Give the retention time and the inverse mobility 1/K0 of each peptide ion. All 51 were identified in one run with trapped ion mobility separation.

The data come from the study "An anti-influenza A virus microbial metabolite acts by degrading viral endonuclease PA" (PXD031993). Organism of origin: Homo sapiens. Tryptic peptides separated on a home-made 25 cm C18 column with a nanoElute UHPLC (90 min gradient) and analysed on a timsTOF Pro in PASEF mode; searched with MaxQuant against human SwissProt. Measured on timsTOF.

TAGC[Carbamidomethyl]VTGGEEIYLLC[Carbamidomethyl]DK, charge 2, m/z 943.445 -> 1/K0 1.144, RT 53.5 min
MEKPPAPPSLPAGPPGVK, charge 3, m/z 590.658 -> 1/K0 0.825, RT 40.1 min
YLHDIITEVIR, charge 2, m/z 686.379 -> 1/K0 1.001, RT 57.7 min
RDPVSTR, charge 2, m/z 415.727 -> 1/K0 0.770, RT 6.7 min
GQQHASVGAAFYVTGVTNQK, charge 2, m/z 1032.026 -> 1/K0 1.187, RT 37.9 min
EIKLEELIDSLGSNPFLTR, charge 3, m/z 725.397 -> 1/K0 0.934, RT 87.6 min
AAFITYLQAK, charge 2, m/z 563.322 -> 1/K0 0.910, RT 52.2 min
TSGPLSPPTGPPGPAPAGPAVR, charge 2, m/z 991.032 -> 1/K0 1.199, RT 42.9 min
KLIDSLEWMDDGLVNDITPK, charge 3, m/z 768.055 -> 1/K0 0.915, RT 80.2 min
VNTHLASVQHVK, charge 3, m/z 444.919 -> 1/K0 0.795, RT 9.2 min
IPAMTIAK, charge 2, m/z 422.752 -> 1/K0 0.783, RT 29.8 min
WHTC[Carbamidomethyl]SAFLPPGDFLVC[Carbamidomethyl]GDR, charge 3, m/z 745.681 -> 1/K0 0.910, RT 67.9 min
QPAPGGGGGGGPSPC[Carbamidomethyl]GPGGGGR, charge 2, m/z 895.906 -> 1/K0 1.062, RT 9.9 min
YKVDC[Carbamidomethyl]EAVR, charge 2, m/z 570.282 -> 1/K0 0.905, RT 11.1 min
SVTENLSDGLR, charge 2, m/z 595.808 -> 1/K0 0.917, RT 29.2 min
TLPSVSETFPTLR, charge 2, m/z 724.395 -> 1/K0 0.995, RT 59.0 min
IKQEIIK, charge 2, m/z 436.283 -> 1/K0 0.796, RT 10.6 min
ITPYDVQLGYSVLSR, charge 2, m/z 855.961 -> 1/K0 1.094, RT 67.2 min
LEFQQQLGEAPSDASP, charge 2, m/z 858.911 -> 1/K0 1.097, RT 50.2 min
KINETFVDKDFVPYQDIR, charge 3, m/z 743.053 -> 1/K0 0.930, RT 49.0 min
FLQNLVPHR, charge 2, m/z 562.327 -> 1/K0 0.918, RT 37.9 min
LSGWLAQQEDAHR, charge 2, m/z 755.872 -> 1/K0 1.040, RT 29.6 min
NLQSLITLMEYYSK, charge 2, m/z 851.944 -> 1/K0 1.109, RT 87.7 min
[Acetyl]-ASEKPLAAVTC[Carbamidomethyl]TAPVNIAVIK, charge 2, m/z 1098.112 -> 1/K0 1.304, RT 68.1 min
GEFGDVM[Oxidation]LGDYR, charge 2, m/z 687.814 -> 1/K0 0.962, RT 47.0 min
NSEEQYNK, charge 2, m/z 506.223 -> 1/K0 0.827, RT 6.8 min
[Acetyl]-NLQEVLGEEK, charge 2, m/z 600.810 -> 1/K0 0.924, RT 30.0 min
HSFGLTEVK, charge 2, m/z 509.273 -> 1/K0 0.876, RT 22.1 min
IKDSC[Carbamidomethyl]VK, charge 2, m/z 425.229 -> 1/K0 0.776, RT 4.7 min
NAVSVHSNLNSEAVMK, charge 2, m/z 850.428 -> 1/K0 1.110, RT 23.5 min
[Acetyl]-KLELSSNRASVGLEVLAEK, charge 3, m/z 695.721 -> 1/K0 0.955, RT 76.8 min
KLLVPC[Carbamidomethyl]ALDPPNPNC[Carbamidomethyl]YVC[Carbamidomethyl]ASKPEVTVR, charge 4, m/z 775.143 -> 1/K0 1.035, RT 56.0 min
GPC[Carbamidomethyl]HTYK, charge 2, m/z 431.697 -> 1/K0 0.789, RT 2.6 min
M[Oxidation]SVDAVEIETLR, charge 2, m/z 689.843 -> 1/K0 0.993, RT 44.3 min
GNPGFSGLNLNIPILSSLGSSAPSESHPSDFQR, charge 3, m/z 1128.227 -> 1/K0 1.094, RT 83.5 min
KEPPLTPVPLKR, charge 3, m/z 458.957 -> 1/K0 0.817, RT 23.5 min
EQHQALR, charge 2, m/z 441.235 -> 1/K0 0.795, RT 4.0 min
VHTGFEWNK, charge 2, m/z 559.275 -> 1/K0 0.874, RT 22.9 min
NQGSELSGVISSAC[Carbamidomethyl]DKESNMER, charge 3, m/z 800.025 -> 1/K0 0.940, RT 38.4 min
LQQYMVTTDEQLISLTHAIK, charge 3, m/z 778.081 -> 1/K0 1.026, RT 70.7 min
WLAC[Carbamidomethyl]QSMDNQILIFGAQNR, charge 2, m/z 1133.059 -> 1/K0 1.244, RT 74.1 min
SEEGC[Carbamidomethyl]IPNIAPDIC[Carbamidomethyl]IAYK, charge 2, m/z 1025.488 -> 1/K0 1.188, RT 66.2 min
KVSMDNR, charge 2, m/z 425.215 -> 1/K0 0.772, RT 6.7 min
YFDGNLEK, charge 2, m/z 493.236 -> 1/K0 0.848, RT 22.9 min
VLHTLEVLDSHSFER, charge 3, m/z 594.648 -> 1/K0 0.907, RT 43.8 min
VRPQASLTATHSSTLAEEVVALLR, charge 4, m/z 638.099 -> 1/K0 0.857, RT 75.6 min
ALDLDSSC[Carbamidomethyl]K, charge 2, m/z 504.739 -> 1/K0 0.845, RT 18.0 min
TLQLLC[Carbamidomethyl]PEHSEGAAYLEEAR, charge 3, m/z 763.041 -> 1/K0 1.039, RT 52.9 min
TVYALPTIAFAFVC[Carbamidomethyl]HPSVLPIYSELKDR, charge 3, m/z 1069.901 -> 1/K0 1.228, RT 87.1 min
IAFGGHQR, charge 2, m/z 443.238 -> 1/K0 0.822, RT 9.3 min
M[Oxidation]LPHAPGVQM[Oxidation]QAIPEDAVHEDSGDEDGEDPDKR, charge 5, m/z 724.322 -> 1/K0 0.992, RT 35.7 min